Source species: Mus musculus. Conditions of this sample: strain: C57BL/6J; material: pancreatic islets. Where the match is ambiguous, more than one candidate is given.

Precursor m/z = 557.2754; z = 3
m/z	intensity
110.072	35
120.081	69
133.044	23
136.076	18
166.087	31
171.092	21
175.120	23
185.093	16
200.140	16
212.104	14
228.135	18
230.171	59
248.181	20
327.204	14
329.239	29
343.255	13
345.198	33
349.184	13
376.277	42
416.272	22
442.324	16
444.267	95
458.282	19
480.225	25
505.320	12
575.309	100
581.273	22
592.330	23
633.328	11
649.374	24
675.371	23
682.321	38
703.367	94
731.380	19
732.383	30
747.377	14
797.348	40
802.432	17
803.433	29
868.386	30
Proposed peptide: [+229.1629]-DVMQVAN[+0.9840]TTMSSR, high, 99%
Molecular formula: C64[13C]4H117N18[15N]O25S2
Calculated monoisotopic mass: 1668.8014 Da
Intensity explained: 55%
Organism: Mus musculus
Neutral mass: 1668.804 Da
Labelled peaks:
110.072	35	n/a
120.081	69	n/a
133.044	23	n/a
136.076	18	n/a
166.087	31	n/a
171.092	21	n/a
175.120	23	y1
185.093	16	n/a
200.140	16	internal QV-CO
212.104	14	n/a
228.135	18	internal QV
230.171	59	tag ion
248.181	20	n/a
327.204	14	n/a
329.239	29	n/a
343.255	13	n/a
345.198	33	b1
349.184	13	y3
376.277	42	n/a
416.272	22	a2
442.324	16	n/a
444.267	95	b2
458.282	19	n/a
480.225	25	y4
505.320	12	n/a
575.309	100	b3
581.273	22	y5
592.330	23	n/a
633.328	11	n/a
649.374	24	n/a
675.371	23	a4
682.321	38	y6
703.367	94	b4
731.380	19	n/a
732.383	30	n/a
747.377	14	n/a
797.348	40	y7
802.432	17	b5
803.433	29	n/a
868.386	30	y8